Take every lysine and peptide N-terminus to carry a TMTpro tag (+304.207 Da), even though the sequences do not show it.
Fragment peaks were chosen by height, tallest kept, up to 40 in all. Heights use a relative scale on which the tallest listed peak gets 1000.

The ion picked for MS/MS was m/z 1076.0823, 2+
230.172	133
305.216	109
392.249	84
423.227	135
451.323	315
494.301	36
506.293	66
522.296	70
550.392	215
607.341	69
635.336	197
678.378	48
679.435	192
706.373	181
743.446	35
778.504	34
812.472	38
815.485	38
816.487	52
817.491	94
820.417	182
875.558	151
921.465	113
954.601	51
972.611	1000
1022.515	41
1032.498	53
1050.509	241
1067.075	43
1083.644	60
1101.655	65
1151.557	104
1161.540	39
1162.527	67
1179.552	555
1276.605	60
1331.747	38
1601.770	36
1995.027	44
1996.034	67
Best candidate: SNEANTEEPPVEVK
Assignment confidence: 99%
Modifications: only the fixed ones | Elemental formula: C80[13C]14H153N19[15N]4O33 | Backbone bonds with an ion: 13 of 13 | Order not fixed by the main ion series: none
Annotation: 451.323 y1 +K, 550.392 y2 +V, 679.435 y3 +E, 778.504 y4 +V, 875.558 y5 +P, 972.611 y6 +P, 1101.655 y7 +E, 1331.747 y9 +TE, 392.249 b1 +S, 506.293 b2 +N, 635.336 b3 +E, 706.373 b4 +A, 820.417 b5 +N, 921.465 b6 +T, 1050.509 b7 +E, 1179.552 b8 +E, 1276.605 b9 +P, 1601.770 b12 +PVE, 954.601 y6-H2O, 1083.644 y7-H2O, 1032.498 b7-H2O, 1161.540 b8-H2O, 1162.527 b8-NH3, 607.341 a3, 678.378 a4, 1022.515 a7, 1151.557 a8, 1067.075 precursor-H2O 2+, 423.227 internal EPPV, 522.296 internal PPVEV, 305.216 cleaved tag

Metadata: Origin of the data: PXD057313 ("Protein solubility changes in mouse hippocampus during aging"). The sample is from Mus musculus. Recorded for this sample: run type: fraction series; material: hippocampus; fraction: 20. Proteins were proteolysed with trypsin. Acquisition details: instrument Orbitrap Exploris 480, fragmentation HCD.